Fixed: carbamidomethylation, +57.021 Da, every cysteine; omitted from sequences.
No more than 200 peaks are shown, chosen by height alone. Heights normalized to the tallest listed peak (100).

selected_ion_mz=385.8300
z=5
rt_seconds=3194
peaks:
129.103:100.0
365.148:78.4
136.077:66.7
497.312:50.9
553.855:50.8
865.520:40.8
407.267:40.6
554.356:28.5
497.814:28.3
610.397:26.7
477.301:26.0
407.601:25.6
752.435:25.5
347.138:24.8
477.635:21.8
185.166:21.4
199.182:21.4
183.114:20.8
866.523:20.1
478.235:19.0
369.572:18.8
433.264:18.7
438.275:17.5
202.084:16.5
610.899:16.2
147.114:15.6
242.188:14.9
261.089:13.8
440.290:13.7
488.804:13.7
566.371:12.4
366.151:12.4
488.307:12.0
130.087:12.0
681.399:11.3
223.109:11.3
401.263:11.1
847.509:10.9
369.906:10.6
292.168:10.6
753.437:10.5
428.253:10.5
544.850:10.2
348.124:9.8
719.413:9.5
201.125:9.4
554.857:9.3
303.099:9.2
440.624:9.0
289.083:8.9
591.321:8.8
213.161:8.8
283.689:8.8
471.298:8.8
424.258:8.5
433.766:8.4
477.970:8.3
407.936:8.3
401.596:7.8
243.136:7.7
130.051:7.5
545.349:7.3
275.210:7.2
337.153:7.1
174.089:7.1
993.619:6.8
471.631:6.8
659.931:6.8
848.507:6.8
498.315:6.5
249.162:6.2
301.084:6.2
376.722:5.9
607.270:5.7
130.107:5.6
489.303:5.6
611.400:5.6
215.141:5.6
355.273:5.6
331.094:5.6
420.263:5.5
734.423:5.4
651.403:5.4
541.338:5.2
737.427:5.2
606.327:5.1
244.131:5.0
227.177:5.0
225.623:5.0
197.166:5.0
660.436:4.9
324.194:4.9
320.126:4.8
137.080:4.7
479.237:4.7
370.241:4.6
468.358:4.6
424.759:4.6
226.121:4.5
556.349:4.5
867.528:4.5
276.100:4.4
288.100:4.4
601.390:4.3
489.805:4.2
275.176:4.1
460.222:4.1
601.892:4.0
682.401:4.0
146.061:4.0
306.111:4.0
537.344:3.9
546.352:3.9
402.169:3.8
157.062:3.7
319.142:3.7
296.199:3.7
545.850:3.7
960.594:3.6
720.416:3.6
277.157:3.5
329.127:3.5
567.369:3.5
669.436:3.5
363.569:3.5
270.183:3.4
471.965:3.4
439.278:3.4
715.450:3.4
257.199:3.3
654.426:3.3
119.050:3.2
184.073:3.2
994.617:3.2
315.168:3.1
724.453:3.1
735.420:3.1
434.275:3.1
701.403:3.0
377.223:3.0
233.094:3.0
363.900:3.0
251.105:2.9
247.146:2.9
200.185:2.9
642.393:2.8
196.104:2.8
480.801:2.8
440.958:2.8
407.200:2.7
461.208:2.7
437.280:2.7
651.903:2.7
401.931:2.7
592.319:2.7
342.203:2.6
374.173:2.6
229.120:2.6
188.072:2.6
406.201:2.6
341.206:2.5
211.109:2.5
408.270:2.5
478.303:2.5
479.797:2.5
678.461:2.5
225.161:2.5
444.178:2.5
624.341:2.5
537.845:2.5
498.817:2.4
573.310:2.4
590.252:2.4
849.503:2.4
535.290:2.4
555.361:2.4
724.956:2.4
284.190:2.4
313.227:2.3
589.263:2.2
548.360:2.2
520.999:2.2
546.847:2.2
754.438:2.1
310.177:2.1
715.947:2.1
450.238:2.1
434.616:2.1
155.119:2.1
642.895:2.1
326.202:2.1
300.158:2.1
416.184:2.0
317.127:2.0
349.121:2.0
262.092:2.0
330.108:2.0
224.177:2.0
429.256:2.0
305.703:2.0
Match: NSYLEVLLKLADKYKK (99%)
PTMs: none
Chemical formula: C90H149N21O25
Error: +5.3 ppm
Protein: Protein disulfide-isomerase A6 (PDIA6, Q15084)
Position in protein: 314-329
Neutral mass: 1924.114 Da
Order not shown by the fragments: N1-S2
Ion assignments: 129.103 y1-H2O; 130.087 y1-NH3; 130.107 y1-H2O isotope; 136.077 Imm-Y; 137.080 Imm-Y isotope; 147.114 y1; 174.089 a2; 184.073 b2-H2O; 185.166 internal VL-CO; 199.182 internal LL-CO; 200.185 internal LL-CO isotope; 201.125 internal EV-CO; 202.084 b2; 211.109 internal EV-H2O; 213.161 internal VL; 215.141 internal LE-CO; 223.109 internal SY-CO; 227.177 internal LL; 229.120 internal EV; 233.094 internal SY-H2O; 242.188 internal LK; 243.136 internal LE; 244.131 internal DK; 249.162 internal YL-CO; 251.105 internal SY; 257.199 y2-H2O; 275.176 y4-NH3++; 275.210 y2; 277.157 internal YL; 283.689 y4++; 284.190 y4++ isotope; 292.168 internal KY; 300.158 internal LAD; 313.227 internal KLA; 315.168 internal ADK; 324.194 internal LEV-H2O; 337.153 a3; 341.206 y5++; 342.203 internal LEV; 347.138 b3-H2O; 348.124 b3-NH3; 355.273 internal LLK; 365.148 b3; 366.151 b3 isotope; 369.572 y9+++; 369.906 y9+++ isotope; 370.241 y9+++ 2nd isotope; 376.722 y6++; 377.223 y6++ isotope; 406.201 internal YLE; 407.267 y10+++; 407.601 y10+++ isotope; 407.936 y10+++ 2nd isotope; 408.270 y10+++ 3rd isotope; 420.263 y3-H2O; 424.258 y7-H2O++; 424.759 y7-H2O++ isotope; 428.253 internal KLAD; 429.256 internal KLAD isotope; 433.264 y7++; 433.766 y7++ isotope; 438.275 y3; 439.278 y3 isotope; 440.290 y11+++; 440.624 y11+++ isotope; 440.958 y11+++ 2nd isotope; 450.238 a4; 460.222 b4-H2O; 461.208 b4-NH3; 468.358 internal LLKL; 478.235 b4; 479.237 b4 isotope; 488.307 y8-H2O++; 488.804 y8-NH3++; 489.303 y8-NH3++ isotope; 489.805 y8-NH3++ 2nd isotope; 497.312 y8++; 497.814 y8++ isotope; 498.315 y8++ 2nd isotope; 498.817 y8++ 3rd isotope; 520.999 y13+++; 535.290 internal DKYK; 544.850 y9-H2O++; 545.349 y9-H2O++ isotope; 545.850 y9-H2O++ 2nd isotope; 546.352 y9-H2O++ 3rd isotope; 548.360 y4-H2O; 553.855 y9++; 554.356 y9++ isotope; 554.857 y9++ 2nd isotope; 555.361 y9++ 3rd isotope; 566.371 y4; 567.369 y4 isotope; 589.263 b5-H2O; 590.252 b5-NH3; 601.390 y10-H2O++; 601.892 y10-H2O++ isotope; 610.397 y10++; 610.899 y10++ isotope; 611.400 y10++ 2nd isotope; 659.931 y11++; 660.436 y11++ isotope; 681.399 y5; 682.401 y5 isotope; 715.450 y12-H2O++; 715.947 y12-H2O++ isotope; 724.453 y12++; 724.956 y12++ isotope; 734.423 y6-H2O; 735.420 y6-H2O isotope; 752.435 y6; 753.437 y6 isotope; 754.438 y6 2nd isotope; 847.509 y7-H2O; 848.507 y7-H2O isotope; 849.503 y7-H2O 2nd isotope; 865.520 y7; 866.523 y7 isotope; 867.528 y7 2nd isotope; 993.619 y8; 994.617 y8 isotope

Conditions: The sample was obtained from Homo sapiens. Enzyme: trypsin. Tandem mass spectra were obtained by HCD.